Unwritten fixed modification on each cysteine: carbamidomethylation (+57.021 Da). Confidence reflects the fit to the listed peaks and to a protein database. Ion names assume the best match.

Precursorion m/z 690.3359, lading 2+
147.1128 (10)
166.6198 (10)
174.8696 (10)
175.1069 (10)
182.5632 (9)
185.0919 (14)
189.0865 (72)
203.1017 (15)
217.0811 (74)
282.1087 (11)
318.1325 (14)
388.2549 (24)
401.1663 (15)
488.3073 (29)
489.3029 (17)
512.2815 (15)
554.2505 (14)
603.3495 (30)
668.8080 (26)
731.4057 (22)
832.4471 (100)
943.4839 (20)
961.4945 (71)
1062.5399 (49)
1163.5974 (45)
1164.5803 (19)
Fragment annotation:
mz,ion
147.1128,y1
175.1069,int(TT-28)
185.0919,int(TT-18)
189.0865,a2
203.1017,int(TT)
217.0811,b2
318.1325,b3
388.2549,y4
401.1663,b4-18
489.3029,y5
603.3495,y6
731.4057,y7
832.4471,y8
943.4839,y9-18
961.4945,y9
1062.5399,y10
1163.5974,y11
Match: SETTETQNTAGLK
Est. probability: 0.99
Molecular formula: C55H94N16O25 | Source protein: Large ribosomal subunit protein uL3 (rplC, Q6MJ15) | Organism: Bdellovibrio bacteriovorus | Measured neutral mass: 1378.657 Da

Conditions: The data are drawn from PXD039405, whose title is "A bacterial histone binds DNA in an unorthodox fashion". Sample details: organism: Bdellovibrio bacteriovorus; material: cells; extract: whole cell extract; method: Q Exactive, HCD, 120 min gradient. Cleavage enzyme: trypsin. The peptide ions were fragmented by HCD.